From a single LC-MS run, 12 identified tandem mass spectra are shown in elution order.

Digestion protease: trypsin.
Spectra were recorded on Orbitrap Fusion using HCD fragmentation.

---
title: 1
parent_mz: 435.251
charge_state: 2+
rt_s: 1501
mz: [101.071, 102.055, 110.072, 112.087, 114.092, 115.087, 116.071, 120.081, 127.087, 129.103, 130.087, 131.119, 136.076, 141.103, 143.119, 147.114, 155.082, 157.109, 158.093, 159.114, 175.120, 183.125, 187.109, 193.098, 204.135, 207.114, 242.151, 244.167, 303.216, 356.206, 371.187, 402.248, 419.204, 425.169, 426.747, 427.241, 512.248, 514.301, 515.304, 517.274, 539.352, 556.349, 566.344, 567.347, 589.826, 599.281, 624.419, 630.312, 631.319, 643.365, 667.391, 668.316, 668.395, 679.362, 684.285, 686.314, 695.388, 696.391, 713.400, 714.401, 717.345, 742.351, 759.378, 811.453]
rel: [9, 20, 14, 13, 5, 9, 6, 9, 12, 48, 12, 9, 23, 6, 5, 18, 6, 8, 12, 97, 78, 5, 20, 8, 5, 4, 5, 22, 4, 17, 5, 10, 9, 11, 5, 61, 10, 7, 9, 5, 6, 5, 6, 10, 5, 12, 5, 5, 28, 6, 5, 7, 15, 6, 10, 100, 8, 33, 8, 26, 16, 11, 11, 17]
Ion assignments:
| m/z | ion |
|---|---|
| 175.12 | y1+ |
| 102.06 | E immonium |
| 356.21 | b3+ |
| 112.09 | R-NH3 immonium |
| 158.09 | y1-NH3+ |
| 101.07 | Q immonium |
| 695.39 | b6+ |
| 713.40 | y6+ |
| 157.11 | y1-H2O+ |
| 514.30 | y4+ |
| 566.34 | b5+ |
| 667.39 | a6+ |
Sequences that fit:
- RAQPLER	0.90
Observed mass: 868.487 Da

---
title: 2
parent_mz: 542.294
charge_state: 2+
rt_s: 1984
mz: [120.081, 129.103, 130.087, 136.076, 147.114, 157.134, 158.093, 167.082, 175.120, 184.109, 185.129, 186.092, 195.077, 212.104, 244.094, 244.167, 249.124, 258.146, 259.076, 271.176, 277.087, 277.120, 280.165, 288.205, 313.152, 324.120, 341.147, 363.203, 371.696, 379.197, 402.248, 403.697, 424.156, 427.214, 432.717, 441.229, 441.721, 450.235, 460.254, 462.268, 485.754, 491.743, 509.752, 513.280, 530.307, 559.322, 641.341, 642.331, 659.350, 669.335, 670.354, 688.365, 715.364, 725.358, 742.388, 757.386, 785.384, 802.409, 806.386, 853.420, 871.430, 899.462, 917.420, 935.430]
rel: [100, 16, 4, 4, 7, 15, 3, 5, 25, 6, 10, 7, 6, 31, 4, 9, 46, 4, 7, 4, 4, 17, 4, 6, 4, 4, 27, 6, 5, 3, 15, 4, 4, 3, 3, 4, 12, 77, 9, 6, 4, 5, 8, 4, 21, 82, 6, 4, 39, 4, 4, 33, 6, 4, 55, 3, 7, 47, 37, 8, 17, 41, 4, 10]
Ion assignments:
| m/z | ion |
|---|---|
| 559.32 | y5+ |
| 450.24 | y8++ |
| 802.41 | y7+ |
| 899.46 | y8+ |
| 688.37 | y6+ |
| 341.15 | internal PNE |
| 175.12 | y1+ |
| 157.13 | a2+ |
| 441.72 | y8-NH3++ |
| 185.13 | b2+ |
| 785.38 | y7-NH3+ |
| 363.20 | y3+ |
| 462.27 | y4+ |
| 441.23 | y8-H2O++ |
| 670.35 | y6-H2O+ |
| 280.17 | y5++ |
| 485.75 | y9++ |
| 379.20 | b4-NH3+ |
| 158.09 | y1-NH3+ |
Sequences that fit:
- LAPNEPVSTR	0.99
Observed mass: 1082.573 Da
Apparently also in the isolation window: FEM(+15.99)EQNLR (2+, m/z 541.75): b2+ 277.12, y2+ 288.21, y3+ 402.25, b3+ 424.16, y4+ 530.31, y5+ 659.35, y6+ 806.39, y7+ 935.43

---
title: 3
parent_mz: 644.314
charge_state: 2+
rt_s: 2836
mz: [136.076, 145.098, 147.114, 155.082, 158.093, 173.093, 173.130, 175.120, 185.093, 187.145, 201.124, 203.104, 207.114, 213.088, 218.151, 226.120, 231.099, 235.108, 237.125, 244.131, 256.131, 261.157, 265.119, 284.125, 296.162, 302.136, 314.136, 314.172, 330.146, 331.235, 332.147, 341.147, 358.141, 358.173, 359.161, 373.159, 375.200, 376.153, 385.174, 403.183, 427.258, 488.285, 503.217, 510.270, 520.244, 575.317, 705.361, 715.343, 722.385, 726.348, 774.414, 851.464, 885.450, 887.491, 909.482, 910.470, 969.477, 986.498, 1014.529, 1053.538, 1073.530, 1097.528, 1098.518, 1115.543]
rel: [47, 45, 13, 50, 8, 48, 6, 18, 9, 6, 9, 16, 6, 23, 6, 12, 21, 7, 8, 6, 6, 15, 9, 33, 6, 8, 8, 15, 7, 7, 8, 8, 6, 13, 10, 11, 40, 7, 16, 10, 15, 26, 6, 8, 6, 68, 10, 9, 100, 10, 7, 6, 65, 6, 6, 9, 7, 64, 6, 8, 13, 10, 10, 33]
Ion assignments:
| m/z | ion |
|---|---|
| 722.39 | y6+ |
| 575.32 | y5+ |
| 885.45 | y7+ |
| 986.50 | y8+ |
| 155.08 | b2-H2O+ |
| 173.09 | b2+ |
| 136.08 | Y immonium |
| 145.10 | a2+ |
| 375.20 | y3+ |
| 284.13 | b3-H2O+ |
| 1115.54 | y9+ |
| 488.29 | y4+ |
| 213.09 | internal TE-H2O |
| 231.10 | internal TE |
| 385.17 | b4-H2O+ |
| 203.10 | internal TE-CO |
| 261.16 | y2+ |
| 147.11 | y1+ |
| 358.17 | y3-NH3+ |
| 403.18 | b4+ |
| 705.36 | y6-NH3+ |
| 1098.52 | y9-NH3+ |
| 1097.53 | y9-H2O+ |
| 201.12 | internal SL |
| 265.12 | internal TY |
| 314.14 | internal TET-H2O |
| 237.13 | internal TY-CO |
| 302.14 | b3+ |
| 332.15 | internal TET |
| 235.11 | internal FS |
| 969.48 | y8-NH3+ |
| 207.11 | internal FS-CO |
| 244.13 | y2-NH3+ |
| 173.13 | internal SL-CO |
Sequences that fit:
- ATETYFSLNNK	0.99
Observed mass: 1286.613 Da

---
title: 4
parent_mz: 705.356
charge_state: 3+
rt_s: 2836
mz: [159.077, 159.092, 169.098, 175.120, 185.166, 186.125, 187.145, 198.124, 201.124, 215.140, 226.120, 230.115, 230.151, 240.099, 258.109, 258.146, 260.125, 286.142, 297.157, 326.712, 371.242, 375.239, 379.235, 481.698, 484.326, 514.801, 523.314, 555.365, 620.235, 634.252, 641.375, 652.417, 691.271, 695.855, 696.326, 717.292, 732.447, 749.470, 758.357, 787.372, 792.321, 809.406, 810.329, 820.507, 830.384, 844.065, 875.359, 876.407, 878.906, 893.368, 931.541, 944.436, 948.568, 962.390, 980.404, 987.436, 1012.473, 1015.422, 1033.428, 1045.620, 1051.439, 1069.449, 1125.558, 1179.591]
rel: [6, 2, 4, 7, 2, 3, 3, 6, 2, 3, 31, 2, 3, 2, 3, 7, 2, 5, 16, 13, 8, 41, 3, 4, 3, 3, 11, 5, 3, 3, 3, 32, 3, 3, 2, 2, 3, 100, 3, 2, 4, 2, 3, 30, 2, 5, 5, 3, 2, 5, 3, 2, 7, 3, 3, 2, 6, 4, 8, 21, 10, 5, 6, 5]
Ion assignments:
| m/z | ion |
|---|---|
| 749.47 | y7+ |
| 375.24 | y7++ |
| 652.42 | y6+ |
| 226.12 | internal PQ |
| 820.51 | y8+ |
| 1045.62 | y10+ |
| 297.16 | internal APQ |
| 326.71 | y6++ |
| 523.31 | y10++ |
| 1051.44 | b12-H2O+ |
| 371.24 | y3+ |
| 175.12 | y1+ |
| 948.57 | y9+ |
| 198.12 | internal PQ-CO |
| 159.08 | b2+ |
| 555.37 | y5+ |
| 893.37 | b10-H2O+ |
| 1069.45 | b12+ |
| 169.10 | internal AP |
| 792.32 | b9-H2O+ |
| 186.13 | y3++ |
| 810.33 | b9+ |
| 931.54 | y9-NH3+ |
| 732.45 | y7-NH3+ |
| 620.24 | b7-H2O+ |
| 691.27 | b8-H2O+ |
| 379.24 | internal PPAL |
| 514.80 | y10-NH3++ |
| 484.33 | y4+ |
| 980.40 | b11-H2O+ |
| 260.13 | b3+ |
| 230.12 | internal ATG |
Sequences that fit:
- SATGSSM(+15.99)ATTSAPQAPPALPVR	0.99
Observed mass: 2113.046 Da

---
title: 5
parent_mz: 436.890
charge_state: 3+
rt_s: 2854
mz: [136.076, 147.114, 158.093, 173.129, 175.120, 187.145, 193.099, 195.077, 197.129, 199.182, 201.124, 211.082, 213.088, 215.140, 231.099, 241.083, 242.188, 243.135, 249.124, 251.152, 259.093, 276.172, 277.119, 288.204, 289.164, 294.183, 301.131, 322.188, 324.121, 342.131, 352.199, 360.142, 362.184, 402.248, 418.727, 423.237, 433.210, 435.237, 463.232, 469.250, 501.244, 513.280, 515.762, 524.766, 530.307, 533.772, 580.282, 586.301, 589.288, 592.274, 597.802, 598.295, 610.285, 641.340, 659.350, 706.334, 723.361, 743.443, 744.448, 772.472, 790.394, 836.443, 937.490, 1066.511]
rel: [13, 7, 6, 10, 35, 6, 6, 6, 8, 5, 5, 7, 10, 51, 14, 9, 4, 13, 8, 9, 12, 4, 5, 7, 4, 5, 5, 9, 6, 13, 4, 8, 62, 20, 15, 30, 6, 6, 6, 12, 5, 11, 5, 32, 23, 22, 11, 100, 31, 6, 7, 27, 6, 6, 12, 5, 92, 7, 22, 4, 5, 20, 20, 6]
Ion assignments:
| m/z | ion |
|---|---|
| 723.36 | b6+ |
| 362.18 | b6++ |
| 215.14 | a2+ |
| 175.12 | y1+ |
| 524.77 | y8-H2O++ |
| 589.29 | y9-H2O++ |
| 423.24 | y3+ |
| 598.30 | y9++ |
| 533.77 | y8++ |
| 836.44 | y6+ |
| 937.49 | y7+ |
| 418.73 | y6++ |
| 231.10 | internal ET |
| 243.14 | b2+ |
| 136.08 | Y immonium |
| 342.13 | internal EET-H2O |
| 259.09 | internal EE |
| 469.25 | y7++ |
| 213.09 | internal ET-H2O |
| 322.19 | y2+ |
| 241.08 | internal EE-H2O |
| 251.15 | internal LH |
| 360.14 | internal EET |
| 249.12 | internal TF |
| 158.09 | y1-NH3+ |
| 301.13 | internal HY |
| 706.33 | y5-NH3+ |
| 352.20 | internal TLH |
Sequences that fit:
- LEETLHYTFR	0.99
Observed mass: 1307.648 Da

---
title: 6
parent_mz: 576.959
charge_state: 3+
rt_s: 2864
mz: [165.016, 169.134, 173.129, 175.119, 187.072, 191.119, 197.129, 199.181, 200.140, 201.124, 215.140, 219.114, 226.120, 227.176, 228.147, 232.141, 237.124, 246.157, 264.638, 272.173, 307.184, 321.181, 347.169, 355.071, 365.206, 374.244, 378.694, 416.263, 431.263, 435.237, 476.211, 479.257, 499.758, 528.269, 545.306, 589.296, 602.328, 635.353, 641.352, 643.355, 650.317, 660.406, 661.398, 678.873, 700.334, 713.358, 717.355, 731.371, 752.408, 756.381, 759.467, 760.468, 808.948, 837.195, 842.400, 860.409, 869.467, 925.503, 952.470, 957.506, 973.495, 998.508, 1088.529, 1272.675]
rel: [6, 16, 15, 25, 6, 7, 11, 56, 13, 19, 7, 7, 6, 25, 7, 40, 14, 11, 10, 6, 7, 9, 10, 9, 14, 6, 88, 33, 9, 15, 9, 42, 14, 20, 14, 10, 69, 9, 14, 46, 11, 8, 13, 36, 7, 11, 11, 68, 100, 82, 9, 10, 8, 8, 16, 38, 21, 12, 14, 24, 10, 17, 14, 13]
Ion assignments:
| m/z | ion |
|---|---|
| 378.69 | b6++ |
| 756.38 | b6+ |
| 602.33 | y6+ |
| 731.37 | y7+ |
| 860.41 | y8+ |
| 416.26 | y4+ |
| 175.12 | y1+ |
| 869.47 | b7+ |
| 528.27 | b4+ |
| 998.51 | b8+ |
| 842.40 | y8-H2O+ |
| 435.24 | b7++ |
| 365.21 | b3+ |
| 1088.53 | y10+ |
| 545.31 | y5+ |
| 641.35 | b5+ |
| 499.76 | b8++ |
| 246.16 | y2+ |
| 713.36 | y7-H2O+ |
| 973.50 | y9+ |
| 264.64 | b4++ |
| 321.18 | b5++ |
| 228.15 | b2+ |
| 187.07 | internal EG |
Sequences that fit:
- ARHYLDLEEGEGLAR	0.99
Observed mass: 1727.855 Da

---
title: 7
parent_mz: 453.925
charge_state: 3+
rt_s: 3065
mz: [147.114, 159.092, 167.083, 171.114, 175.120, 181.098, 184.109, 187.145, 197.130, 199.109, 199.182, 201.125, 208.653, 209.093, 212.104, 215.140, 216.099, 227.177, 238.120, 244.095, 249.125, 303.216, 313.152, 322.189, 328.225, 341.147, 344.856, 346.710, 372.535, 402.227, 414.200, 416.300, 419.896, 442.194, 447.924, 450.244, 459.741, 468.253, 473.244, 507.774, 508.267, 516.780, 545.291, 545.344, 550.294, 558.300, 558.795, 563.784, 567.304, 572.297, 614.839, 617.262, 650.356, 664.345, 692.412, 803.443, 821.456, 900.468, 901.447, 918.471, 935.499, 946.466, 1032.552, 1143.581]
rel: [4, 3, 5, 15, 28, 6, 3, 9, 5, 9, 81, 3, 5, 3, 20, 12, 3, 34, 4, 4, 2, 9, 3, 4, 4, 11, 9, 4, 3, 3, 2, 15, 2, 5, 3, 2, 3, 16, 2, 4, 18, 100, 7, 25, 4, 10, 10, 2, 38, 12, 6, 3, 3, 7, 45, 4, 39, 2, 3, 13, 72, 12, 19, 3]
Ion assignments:
| m/z | ion |
|---|---|
| 516.78 | y8++ |
| 199.18 | a2+ |
| 935.50 | y7+ |
| 692.41 | y5+ |
| 821.46 | y6+ |
| 567.30 | y9++ |
| 227.18 | b2+ |
| 175.12 | y1+ |
| 545.34 | y4+ |
| 212.10 | internal PN |
| 1032.55 | y8+ |
| 508.27 | y8-NH3++ |
| 468.25 | y7++ |
| 416.30 | y3+ |
| 171.11 | internal TP-CO |
| 918.47 | y7-NH3+ |
| 215.14 | internal LT |
| 341.15 | internal PNE |
| 558.80 | y9-NH3++ |
| 558.30 | y9-H2O++ |
| 344.86 | y8+++ |
| 199.11 | internal TP |
| 187.15 | internal LT-CO |
| 303.22 | y2+ |
| 614.84 | y10-H2O++ |
| 181.10 | internal TP-H2O |
| 442.19 | internal TPNE |
| 208.65 | y3++ |
| 197.13 | internal LT-H2O |
| 244.10 | internal NE |
| 507.77 | y8-H2O++ |
| 328.23 | b3+ |
| 803.44 | y6-H2O+ |
| 346.71 | y5++ |
| 184.11 | internal PN-CO |
| 447.92 | prec-H2O+++ |
| 459.74 | y7-NH3++ |
| 617.26 | internal PNEFE |
| 313.15 | internal TPN |
| 402.23 | y6-H2O++ |
| 650.36 | b6-H2O+ |
| 216.10 | internal NE-CO |
Sequences that fit:
- LLTPNEFEIKR	0.99
Observed mass: 1358.753 Da

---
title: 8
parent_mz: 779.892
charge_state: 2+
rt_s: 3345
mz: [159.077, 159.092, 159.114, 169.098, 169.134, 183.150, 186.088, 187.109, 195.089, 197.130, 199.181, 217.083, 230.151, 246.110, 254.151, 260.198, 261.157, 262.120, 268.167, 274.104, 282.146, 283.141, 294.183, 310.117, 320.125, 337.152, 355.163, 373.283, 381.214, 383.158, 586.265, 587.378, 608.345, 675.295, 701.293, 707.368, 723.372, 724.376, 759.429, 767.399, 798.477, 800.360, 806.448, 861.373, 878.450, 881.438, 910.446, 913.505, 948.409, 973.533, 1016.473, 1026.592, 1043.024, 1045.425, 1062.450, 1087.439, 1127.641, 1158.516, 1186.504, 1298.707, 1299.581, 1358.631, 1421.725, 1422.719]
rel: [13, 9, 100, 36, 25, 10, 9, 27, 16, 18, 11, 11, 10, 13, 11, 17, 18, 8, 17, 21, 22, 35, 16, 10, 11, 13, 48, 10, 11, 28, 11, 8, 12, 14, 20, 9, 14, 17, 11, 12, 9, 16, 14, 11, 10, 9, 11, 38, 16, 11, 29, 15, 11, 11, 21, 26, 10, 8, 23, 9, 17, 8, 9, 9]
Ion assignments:
| m/z | ion |
|---|---|
| 1087.44 | b10+ |
| 1186.50 | b11+ |
| 701.29 | b6+ |
| 260.20 | y2+ |
| 1299.58 | b12+ |
| 195.09 | b2+ |
| 800.36 | b7+ |
| 759.43 | y7+ |
| 586.27 | b5+ |
| 973.53 | y9+ |
| 310.12 | b3+ |
| 373.28 | y3+ |
| 1422.72 | y13+ 13C |
| 1421.73 | y13+ |
| 1158.52 | a11+ |
| 587.38 | y5+ |
Sequences that fit:
- HGDYLDVGDDVLLK	0.99
Observed mass: 1557.769 Da

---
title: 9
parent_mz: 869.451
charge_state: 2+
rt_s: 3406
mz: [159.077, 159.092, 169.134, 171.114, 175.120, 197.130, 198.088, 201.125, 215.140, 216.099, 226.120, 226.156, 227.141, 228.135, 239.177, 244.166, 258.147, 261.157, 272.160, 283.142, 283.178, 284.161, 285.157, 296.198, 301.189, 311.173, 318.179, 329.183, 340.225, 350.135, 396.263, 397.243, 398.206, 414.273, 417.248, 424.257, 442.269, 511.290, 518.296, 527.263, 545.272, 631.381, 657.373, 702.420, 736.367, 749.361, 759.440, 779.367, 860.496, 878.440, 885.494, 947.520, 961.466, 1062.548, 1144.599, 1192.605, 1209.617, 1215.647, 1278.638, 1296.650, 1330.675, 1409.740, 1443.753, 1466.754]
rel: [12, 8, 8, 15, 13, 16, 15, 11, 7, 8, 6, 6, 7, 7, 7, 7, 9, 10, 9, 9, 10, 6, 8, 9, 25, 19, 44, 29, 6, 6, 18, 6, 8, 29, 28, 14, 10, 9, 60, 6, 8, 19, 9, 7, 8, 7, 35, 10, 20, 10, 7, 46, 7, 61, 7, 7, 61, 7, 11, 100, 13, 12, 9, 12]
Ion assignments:
| m/z | ion |
|---|---|
| 1296.65 | y13+ |
| 1209.62 | y12+ |
| 1062.55 | y11+ |
| 518.30 | y5+ |
| 947.52 | y10+ |
| 318.18 | y3+ |
| 759.44 | y8+ |
| 414.27 | a5+ |
| 329.18 | b4+ |
| 417.25 | y4+ |
| 301.19 | a4+ |
| 860.50 | y9+ |
| 311.17 | b4-H2O+ |
| 631.38 | y6+ |
| 197.13 | internal IT-H2O |
| 171.11 | b2+ |
| 198.09 | internal GTG-H2O |
| 424.26 | b5-H2O+ |
| 159.08 | internal GT |
| 1409.74 | y14+ |
| 1466.75 | y15+ |
| 1278.64 | y13-H2O+ |
| 201.13 | internal LS |
| 261.16 | y2+ |
| 442.27 | b5+ |
| 272.16 | b3+ |
| 258.15 | internal GLS |
| 511.29 | b6-H2O+ |
| 216.10 | internal GTG |
| 244.17 | a3+ |
| 702.42 | y7+ |
| 961.47 | b10-H2O+ |
| 215.14 | internal IT |
| 350.14 | internal SFD |
Sequences that fit:
- LGTGLSFDSTGAITVGNK	0.99
Observed mass: 1736.887 Da

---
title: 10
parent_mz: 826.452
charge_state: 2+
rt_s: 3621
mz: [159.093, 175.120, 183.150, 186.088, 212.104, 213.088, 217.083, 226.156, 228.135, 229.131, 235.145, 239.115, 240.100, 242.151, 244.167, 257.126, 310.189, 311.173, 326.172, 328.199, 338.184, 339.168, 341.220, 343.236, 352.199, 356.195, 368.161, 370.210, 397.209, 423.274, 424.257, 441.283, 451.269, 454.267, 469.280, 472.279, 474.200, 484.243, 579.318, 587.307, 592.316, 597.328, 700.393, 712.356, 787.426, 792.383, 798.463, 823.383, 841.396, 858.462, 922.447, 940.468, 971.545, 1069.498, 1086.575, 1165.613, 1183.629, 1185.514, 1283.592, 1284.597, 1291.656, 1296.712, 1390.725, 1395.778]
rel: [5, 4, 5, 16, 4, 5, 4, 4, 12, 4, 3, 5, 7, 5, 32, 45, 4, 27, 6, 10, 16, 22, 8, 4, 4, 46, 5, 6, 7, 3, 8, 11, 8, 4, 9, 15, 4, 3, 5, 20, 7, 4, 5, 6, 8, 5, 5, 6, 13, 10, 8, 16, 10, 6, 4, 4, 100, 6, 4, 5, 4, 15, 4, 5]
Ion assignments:
| m/z | ion |
|---|---|
| 1183.63 | y11+ |
| 356.20 | b4+ |
| 257.13 | b3+ |
| 244.17 | y2+ |
| 339.17 | b4-NH3+ |
| 587.31 | y5+ |
| 338.18 | b4-H2O+ |
| 186.09 | b2+ |
| 472.28 | y4+ |
| 1296.71 | y12+ |
| 228.14 | internal GAV |
| 441.28 | a5+ |
| 858.46 | y8+ |
| 971.55 | y9+ |
| 328.20 | a4+ |
| 469.28 | b5+ |
| 451.27 | b5-H2O+ |
| 341.22 | internal GAVI |
| 787.43 | y7+ |
| 592.32 | y11++ |
| 397.21 | internal PDIA |
| 240.10 | b3-NH3+ |
| 326.17 | internal IPD |
| 239.12 | b3-H2O+ |
| 700.39 | y6+ |
| 213.09 | internal PD |
| 1395.78 | y13+ |
| 229.13 | a3+ |
| 343.24 | y3+ |
| 1165.61 | y11-H2O+ |
| 226.16 | y2-H2O+ |
| 597.33 | internal PDIASL |
| 1390.73 | b14-H2O+ |
| 1086.58 | y10+ |
| 1291.66 | b13-H2O+ |
| 454.27 | y4-H2O+ |
| 484.24 | internal PDIAS |
Sequences that fit:
- QGAVIPDIASLDEVPK	0.99
Observed mass: 1650.889 Da

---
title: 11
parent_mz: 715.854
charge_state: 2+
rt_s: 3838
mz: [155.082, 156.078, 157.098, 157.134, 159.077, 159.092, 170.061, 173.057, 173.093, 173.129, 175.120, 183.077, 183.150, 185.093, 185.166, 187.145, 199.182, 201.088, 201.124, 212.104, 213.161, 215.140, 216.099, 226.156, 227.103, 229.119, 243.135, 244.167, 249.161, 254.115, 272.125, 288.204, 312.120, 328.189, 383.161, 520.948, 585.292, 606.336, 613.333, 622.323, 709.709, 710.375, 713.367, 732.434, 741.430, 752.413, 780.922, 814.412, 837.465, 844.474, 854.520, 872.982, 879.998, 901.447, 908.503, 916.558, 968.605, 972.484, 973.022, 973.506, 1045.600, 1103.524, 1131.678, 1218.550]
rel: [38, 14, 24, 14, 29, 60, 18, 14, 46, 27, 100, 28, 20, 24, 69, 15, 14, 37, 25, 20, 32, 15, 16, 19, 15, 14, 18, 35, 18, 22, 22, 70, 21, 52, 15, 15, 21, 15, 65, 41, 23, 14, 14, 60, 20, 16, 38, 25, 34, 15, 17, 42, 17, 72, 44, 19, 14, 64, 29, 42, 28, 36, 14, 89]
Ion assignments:
| m/z | ion |
|---|---|
| 175.12 | y1+ |
| 1218.55 | y10+ |
| 901.45 | y7+ |
| 288.20 | y2+ |
| 185.17 | a2+ |
| 972.48 | y8+ |
| 328.19 | b3+ |
| 1103.52 | y9+ |
| 213.16 | b2+ |
| 814.41 | y6+ |
| 713.37 | y5+ |
Sequences that fit:
- VLDMASTYFDIR	0.99
Observed mass: 1429.693 Da

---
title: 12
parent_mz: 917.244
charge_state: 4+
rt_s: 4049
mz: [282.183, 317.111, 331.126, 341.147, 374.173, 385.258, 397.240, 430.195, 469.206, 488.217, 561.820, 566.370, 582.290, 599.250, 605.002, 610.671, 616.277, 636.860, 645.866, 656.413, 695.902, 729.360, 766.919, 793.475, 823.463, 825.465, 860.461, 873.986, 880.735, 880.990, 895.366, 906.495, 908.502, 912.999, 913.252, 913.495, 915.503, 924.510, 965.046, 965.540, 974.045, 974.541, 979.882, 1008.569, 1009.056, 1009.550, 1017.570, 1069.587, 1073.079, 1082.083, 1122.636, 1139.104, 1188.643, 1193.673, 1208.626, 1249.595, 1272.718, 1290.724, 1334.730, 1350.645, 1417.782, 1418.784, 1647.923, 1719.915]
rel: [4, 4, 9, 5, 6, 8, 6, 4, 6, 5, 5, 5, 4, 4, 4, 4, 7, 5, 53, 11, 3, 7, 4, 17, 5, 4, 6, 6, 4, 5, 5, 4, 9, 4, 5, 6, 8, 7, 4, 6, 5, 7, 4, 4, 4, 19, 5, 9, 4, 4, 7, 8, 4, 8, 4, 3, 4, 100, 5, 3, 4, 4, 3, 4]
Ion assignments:
| m/z | ion |
|---|---|
| 1290.72 | y12+ |
| 645.87 | y12++ |
| 1009.55 | y9+ |
| 793.48 | y7+ |
| 656.41 | y6+ |
| 908.50 | y8+ |
| 1069.59 | b9+ |
| 331.13 | internal SEN |
| 1193.67 | y11+ |
| 385.26 | y3+ |
| 1139.10 | b21++ |
| 915.50 | b17-H2O++ |
| 616.28 | b5+ |
| 974.54 | b18++ 13C |
| 924.51 | b17++ |
| 729.36 | b6+ |
| 1122.64 | y10+ |
| 397.24 | y7++ |
| 913.50 | prec-NH3++++ 13C2 |
| 873.99 | b16++ |
| 860.46 | y16++ |
| 469.21 | internal PENQ |
| 965.54 | b18-NH3++ |
| 374.17 | b3+ |
| 1017.57 | b19++ |
| 974.05 | b18++ |
| 823.46 | b15++ |
| 1334.73 | b12+ |
| 636.86 | y12-H2O++ |
| 561.82 | y10++ |
| 488.22 | b4+ |
| 913.25 | prec-NH3++++ 13C |
| 341.15 | internal PEN |
| 1188.64 | b22++ |
| 1009.06 | b19-NH3++ |
| 1272.72 | y12-H2O+ |
| 913.00 | prec-NH3++++ |
| 766.92 | b14++ |
| 430.20 | internal VSEN |
| 599.25 | b5-NH3+ |
| 1719.92 | y16+ |
| 1073.08 | b20-H2O++ |
| 282.18 | internal PAL |
| 1082.08 | b20++ |
| 979.88 | y28+++ |
| 582.29 | internal PENQI |
| 965.05 | b18-H2O++ |
Sequences that fit:
- FPENQILARPPAPTITTVSENVPALTDHGTLPLR	0.98
Observed mass: 3664.947 Da